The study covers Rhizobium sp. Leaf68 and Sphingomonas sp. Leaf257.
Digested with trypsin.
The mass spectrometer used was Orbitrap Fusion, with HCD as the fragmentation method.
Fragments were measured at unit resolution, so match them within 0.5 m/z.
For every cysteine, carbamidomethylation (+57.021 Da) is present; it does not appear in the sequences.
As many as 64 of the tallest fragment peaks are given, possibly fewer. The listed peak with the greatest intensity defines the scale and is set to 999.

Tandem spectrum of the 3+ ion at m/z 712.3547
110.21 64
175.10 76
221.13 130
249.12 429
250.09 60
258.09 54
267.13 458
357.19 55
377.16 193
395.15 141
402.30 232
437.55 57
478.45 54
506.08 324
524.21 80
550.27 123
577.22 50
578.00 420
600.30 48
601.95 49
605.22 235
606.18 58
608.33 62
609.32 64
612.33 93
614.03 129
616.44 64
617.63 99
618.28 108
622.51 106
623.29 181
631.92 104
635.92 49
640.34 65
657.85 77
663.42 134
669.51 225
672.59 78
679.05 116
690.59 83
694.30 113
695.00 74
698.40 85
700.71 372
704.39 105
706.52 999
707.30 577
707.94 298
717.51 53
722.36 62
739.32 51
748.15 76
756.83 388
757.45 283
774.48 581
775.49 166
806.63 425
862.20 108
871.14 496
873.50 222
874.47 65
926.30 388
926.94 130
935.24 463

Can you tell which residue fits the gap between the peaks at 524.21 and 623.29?
It works out to 99.08, which fits valine (V) (residue mass 99.07).

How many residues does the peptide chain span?
Residue count: 20.

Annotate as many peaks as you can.
  175.10 y1 +R
  402.30 y3 +KV
  616.44 y5 +VD
  717.51 y6 +T
  774.48 y7 +G
  873.50 y8 +V
  578.00 y11++ +GSH
  679.05 y13++ +SD
  756.83 y15++ +VG
  806.63 y16++ +V
  871.14 y17++ +E
  935.24 y18++ +Q
  669.51 y19+++ +H
  267.13 b2 +EH
  395.15 b3 +Q
  524.21 b4 +E
  623.29 b5 +V
  722.36 b6 +V
  631.92 b12++
  698.40 y14-H2O++
  862.20 y17-H2O++
  249.12 b2-H2O
  377.16 b3-H2O
  605.22 b5-H2O
  704.39 b6-H2O
  706.52 parent-H2O+++
  110.21 immonium H
  775.49 y7 isotope
  874.47 y8 isotope

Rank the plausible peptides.
EHQEVVGSDGSHVGTVDKVR
Reliability: high
Other possibilities: none found

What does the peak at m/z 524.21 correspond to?
m/z: 524.21 | Ion: b4 | Description: the first 4 residues (EHQE), charge 1+